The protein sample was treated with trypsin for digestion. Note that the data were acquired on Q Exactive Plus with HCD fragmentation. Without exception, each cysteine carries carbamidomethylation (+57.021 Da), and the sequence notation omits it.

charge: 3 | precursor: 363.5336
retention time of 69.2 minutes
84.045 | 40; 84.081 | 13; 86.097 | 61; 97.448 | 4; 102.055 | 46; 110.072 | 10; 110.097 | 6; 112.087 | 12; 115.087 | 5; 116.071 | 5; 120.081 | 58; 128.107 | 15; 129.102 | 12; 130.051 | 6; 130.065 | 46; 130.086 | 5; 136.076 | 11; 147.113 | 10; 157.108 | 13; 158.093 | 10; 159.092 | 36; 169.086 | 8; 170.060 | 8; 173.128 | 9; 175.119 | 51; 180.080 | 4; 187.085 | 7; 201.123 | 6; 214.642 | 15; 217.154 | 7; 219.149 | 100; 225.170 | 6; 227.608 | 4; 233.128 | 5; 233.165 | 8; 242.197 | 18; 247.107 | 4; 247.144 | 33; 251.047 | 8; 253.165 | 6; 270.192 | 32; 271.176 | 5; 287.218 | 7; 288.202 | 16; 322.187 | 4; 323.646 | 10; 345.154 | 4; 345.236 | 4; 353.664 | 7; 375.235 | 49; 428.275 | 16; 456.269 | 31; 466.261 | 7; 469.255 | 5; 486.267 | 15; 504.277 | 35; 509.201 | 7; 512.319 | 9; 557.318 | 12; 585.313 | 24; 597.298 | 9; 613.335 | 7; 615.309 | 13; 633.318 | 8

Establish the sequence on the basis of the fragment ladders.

The precursor ion at m/z 363.5336 carries charge 3+, so its neutral mass is 1087.579 Da.

y series from the C-terminal end, starting value H2O + H+ (19.018):
y1 175.119: +156.101 = R
y2 288.202: +113.083 = L/I
y3 375.235: +87.033 = S
y4 504.277: +129.042 = E
y5 633.318: +129.041 = E
Between the last y ion and the whole peptide (MH+): 455.27 = unidentified residues

Here is the b series, read from the N-terminus and starting from a proton (1.007):
b2 270.192: +269.185 = tentatively L/I + R, order unknown
b3 456.269: +186.077 = W
b4 585.313: +129.044 = E

What the steps support is <269.185>WEESLR; they leave the rest open. I and L are not distinguished.

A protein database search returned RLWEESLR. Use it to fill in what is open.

269.185 Da is RL, whose residues add up to 269.185.
Whole peptide: calculated 1087.577 Da, measured 1087.579.

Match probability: 0.99
What each peak is: y1 175.12; y2 288.20; y3 375.24; y4 504.28; y5 633.32; b2 270.19; b3 456.27; b4 585.31; y1-18 157.11; y1-17 158.09; y2-17 271.18; y4-18 486.27; y5-18 615.31; b2-17 253.17; a2 242.20; a3 428.28; a4 557.32; imm. E-18 84.05; imm. L/I 86.10; imm. E 102.06; imm. R-17 112.09; imm. W 159.09